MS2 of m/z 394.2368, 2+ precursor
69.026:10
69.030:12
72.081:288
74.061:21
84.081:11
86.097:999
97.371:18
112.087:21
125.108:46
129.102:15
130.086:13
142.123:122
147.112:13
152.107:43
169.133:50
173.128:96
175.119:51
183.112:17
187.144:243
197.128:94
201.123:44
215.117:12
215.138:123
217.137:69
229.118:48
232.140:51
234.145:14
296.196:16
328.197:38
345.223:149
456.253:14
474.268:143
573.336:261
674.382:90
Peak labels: {"immonium V": 72.081, "immonium T": 74.061, "immonium L/I": 86.097, "immonium R-NH3": 112.087, "internal TV-CO": 173.128, "y1": 175.119, "internal TV-H2O": 183.112, "a2": 187.144, "b2-H2O": 197.128, "internal TV": 201.123, "b2": 215.138, "internal VE": 229.118, "y2": 232.140, "b3-H2O": 296.196, "y3-NH3": 328.197, "y3": 345.223, "y4-H2O": 456.253, "y4": 474.268, "y5": 573.336, "y6": 674.382}
Sequence: LTVELGR (very strong, 99%)
Modified residues: none | Chemical formula: C34H62N10O11 | Monoisotopic mass: 786.4600 Da | Mass error: -1.1 ppm | Intensity explained: 86% | Protein: Flagellar motor switch protein FliN (fliN, P15070) | Residues: 64-70 | Organism: Escherichia coli | Observed mass: 786.459 Da

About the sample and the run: Organism: Escherichia coli. Sample details: run type: fraction series; material: cells; pool: peptides of all growth temperatures (37°C and 42°C); extract: high pH reversed-phase peptide fraction. Digestion was done with trypsin. Data were collected on Q Exactive.